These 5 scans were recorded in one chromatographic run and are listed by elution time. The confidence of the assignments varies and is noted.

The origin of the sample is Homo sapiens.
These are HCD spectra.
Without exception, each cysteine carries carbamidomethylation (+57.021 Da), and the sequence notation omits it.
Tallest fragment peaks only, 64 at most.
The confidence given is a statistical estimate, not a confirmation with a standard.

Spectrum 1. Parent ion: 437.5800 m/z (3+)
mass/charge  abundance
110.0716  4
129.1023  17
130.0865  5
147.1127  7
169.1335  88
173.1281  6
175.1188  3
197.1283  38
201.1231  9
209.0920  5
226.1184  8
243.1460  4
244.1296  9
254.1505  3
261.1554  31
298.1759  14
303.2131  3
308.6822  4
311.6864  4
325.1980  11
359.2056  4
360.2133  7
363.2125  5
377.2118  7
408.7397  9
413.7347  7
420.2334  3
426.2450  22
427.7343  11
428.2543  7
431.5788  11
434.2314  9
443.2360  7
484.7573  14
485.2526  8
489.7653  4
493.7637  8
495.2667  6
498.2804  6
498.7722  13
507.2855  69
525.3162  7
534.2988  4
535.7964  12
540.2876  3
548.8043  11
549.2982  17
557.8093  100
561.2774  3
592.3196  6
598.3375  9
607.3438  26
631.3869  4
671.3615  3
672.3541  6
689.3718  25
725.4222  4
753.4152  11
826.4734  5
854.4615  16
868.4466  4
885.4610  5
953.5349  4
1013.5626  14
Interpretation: PVTPARPPPHNK (prob. 90%)
PTMs: none; Formula: C59H95N19O15; Error: -5.6 ppm; Explained intensity: 73%; Neutral mass: 1309.718 Da; Order taken from the database: P4-R6, P9-H10
Assigned peaks: 147.1127 [y1]; 261.1554 [y2]; 495.2667 [y4]; 592.3196 [y5]; 689.3718 [y6]; 1013.5626 [y9]; 507.2855 [y9²⁺]; 557.8093 [y10²⁺]; 607.3438 [y11²⁺]; 197.1283 [b2]; 298.1759 [b3]; 311.6864 [b6²⁺]; 360.2133 [b7²⁺]; 408.7397 [b8²⁺]; 129.1023 [y1-H2O]; 130.0865 [y1-NH3]; 243.1460 [y2-H2O]; 244.1296 [y2-NH3]; 498.7722 [y9-NH3²⁺]; 548.8043 [y10-H2O²⁺]; 549.2982 [y10-NH3²⁺]; 598.3375 [y11-H2O²⁺]; 169.1335 [a2]; 431.5788 [precursor-H2O³⁺]; 173.1281 [int(VT-CO)]; 201.1231 [int(VT)]; 325.1980 [int(PAR)]; 426.2450 [int(TPAR)]; 110.0716 [immonium H]

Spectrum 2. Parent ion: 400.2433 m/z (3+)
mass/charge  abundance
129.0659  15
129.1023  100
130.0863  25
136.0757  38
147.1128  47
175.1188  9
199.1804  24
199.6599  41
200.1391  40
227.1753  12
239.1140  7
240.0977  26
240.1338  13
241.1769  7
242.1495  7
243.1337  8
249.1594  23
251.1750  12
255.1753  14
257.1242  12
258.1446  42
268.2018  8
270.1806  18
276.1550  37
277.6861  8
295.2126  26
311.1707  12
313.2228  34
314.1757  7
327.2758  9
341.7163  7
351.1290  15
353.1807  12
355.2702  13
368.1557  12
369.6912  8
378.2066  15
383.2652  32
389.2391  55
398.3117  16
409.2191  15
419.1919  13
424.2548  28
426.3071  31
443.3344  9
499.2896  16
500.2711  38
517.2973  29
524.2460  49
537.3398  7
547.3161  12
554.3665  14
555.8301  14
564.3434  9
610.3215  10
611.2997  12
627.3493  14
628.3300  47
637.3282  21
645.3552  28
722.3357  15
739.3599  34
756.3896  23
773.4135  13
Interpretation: AKLIQQQLEK (prob. 99%)
PTMs: none; Formula: C53H95N15O16; Error: -0.0 ppm; Explained intensity: 60%; Neutral mass: 1197.708 Da; Order taken from the database: none
Assigned peaks: 147.1128 [y1]; 276.1550 [y2]; 389.2391 [y3]; 517.2973 [y4]; 645.3552 [y5]; 773.4135 [y6]; 564.3434 [y9²⁺]; 200.1391 [b2]; 313.2228 [b3]; 426.3071 [b4]; 554.3665 [b5]; 277.6861 [b5²⁺]; 341.7163 [b6²⁺]; 129.1023 [y1-H2O]; 130.0863 [y1-NH3]; 258.1446 [y2-H2O]; 499.2896 [y4-H2O]; 500.2711 [y4-NH3]; 627.3493 [y5-H2O]; 628.3300 [y5-NH3]; 314.1757 [y5-H2O²⁺]; 756.3896 [y6-NH3]; 378.2066 [y6-H2O²⁺]; 555.8301 [y9-NH3²⁺]; 295.2126 [b3-H2O]; 537.3398 [b5-NH3]; 398.3117 [a4]; 199.1804 [int(LI-CO)]; 227.1753 [int(LI)]; 242.1495 [int(IQ)]; 243.1337 [int(LE)]; 257.1242 [int(QQ)]; 355.2702 [int(KLI)]

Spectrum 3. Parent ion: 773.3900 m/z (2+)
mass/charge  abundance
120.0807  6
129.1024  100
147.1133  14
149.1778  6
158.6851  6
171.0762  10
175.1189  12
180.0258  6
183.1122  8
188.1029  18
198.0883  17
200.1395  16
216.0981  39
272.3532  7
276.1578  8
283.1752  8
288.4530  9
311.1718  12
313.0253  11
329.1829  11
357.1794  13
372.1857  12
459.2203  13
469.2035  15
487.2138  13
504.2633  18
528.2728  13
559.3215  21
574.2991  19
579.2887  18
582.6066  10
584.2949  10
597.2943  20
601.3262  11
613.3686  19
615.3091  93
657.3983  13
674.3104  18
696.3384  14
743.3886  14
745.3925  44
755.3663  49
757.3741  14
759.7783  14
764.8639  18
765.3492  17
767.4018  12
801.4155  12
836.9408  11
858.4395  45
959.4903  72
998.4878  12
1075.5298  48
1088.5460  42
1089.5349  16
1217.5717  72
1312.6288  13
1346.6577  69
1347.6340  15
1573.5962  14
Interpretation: [+43.0058]-REEETGWSPKKR (prob. 50%); else something else (prob. 50%)
Neutral mass: 1544.765 Da
Assigned peaks: 175.1189 [y1]; 1346.6577 [y11]; 764.8639 [precursor-NH3²⁺]

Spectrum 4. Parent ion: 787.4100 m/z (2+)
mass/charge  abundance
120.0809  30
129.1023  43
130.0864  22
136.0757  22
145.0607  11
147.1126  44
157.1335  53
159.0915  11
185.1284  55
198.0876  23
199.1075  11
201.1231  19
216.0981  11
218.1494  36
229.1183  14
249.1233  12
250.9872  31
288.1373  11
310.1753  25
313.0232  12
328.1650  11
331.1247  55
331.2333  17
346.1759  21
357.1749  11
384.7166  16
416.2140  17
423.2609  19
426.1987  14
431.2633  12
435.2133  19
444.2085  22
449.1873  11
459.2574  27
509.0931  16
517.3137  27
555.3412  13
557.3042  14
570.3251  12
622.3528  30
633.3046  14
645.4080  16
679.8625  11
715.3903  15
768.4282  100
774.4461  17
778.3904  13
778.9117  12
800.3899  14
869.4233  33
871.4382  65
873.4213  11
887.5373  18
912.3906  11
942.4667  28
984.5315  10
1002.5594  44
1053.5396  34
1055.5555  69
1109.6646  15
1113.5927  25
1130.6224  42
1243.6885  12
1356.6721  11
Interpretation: GSADIQDLEKWLAK (prob. 90%)
PTMs: none; Formula: C70H112N18O23; Error: -5.9 ppm; Explained intensity: 42%; Neutral mass: 1572.805 Da; Order taken from the database: G1-S2
Assigned peaks: 147.1126 [y1]; 218.1494 [y2]; 331.2333 [y3]; 517.3137 [y4]; 645.4080 [y5]; 774.4461 [y6]; 887.5373 [y7]; 1002.5594 [y8]; 1130.6224 [y9]; 622.3528 [y10²⁺]; 679.8625 [y11²⁺]; 715.3903 [y12²⁺]; 145.0607 [b2]; 216.0981 [b3]; 331.1247 [b4]; 444.2085 [b5]; 1356.6721 [b12]; 129.1023 [y1-H2O]; 130.0864 [y1-NH3]; 201.1231 [y2-NH3]; 1113.5927 [y9-NH3]; 557.3042 [y9-NH3²⁺]; 198.0876 [b3-H2O]; 426.1987 [b5-H2O]; 912.3906 [b9-NH3]; 416.2140 [a5]; 357.1749 [int(DIQ)]; 159.0915 [immonium W]

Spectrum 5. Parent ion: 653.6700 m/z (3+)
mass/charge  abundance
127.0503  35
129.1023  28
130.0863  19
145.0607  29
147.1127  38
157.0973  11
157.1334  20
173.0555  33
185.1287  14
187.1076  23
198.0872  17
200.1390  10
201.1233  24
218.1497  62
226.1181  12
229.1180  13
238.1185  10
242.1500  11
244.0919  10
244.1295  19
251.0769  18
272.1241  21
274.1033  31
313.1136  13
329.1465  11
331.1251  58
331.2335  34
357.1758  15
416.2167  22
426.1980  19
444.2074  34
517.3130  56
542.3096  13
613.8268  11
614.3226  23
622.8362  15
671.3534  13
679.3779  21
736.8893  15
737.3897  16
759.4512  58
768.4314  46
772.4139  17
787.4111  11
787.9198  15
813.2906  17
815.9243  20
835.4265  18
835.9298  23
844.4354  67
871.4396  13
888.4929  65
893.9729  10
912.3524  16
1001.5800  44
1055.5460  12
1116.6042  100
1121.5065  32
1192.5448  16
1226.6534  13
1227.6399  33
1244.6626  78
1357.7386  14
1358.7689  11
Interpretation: GDVGSADIQ[+0.9840]DLEKWLAKI (prob. 90%)
PTMs: deamidation on Q9; Formula: C87H139N21O30; Error: -5.9 ppm; Explained intensity: 33%; Neutral mass: 1957.988 Da; Order taken from the database: G1-D2, Q9-L15, A16-I18
Assigned peaks: 331.2335 [y3]; 1244.6626 [y10]; 622.8362 [y10²⁺]; 1357.7386 [y11]; 679.3779 [y11²⁺]; 736.8893 [y12²⁺]; 772.4139 [y13²⁺]; 815.9243 [y14²⁺]; 844.4354 [y15²⁺]; 893.9729 [y16²⁺]; 173.0555 [b2]; 272.1241 [b3]; 329.1465 [b4]; 1226.6534 [y10-H2O]; 1227.6399 [y10-NH3]; 613.8268 [y10-H2O²⁺]; 614.3226 [y10-NH3²⁺]; 835.4265 [y15-H2O²⁺]; 835.9298 [y15-NH3²⁺]; 145.0607 [a2]; 244.1295 [a3]; 737.3897 [y12²⁺ isotope]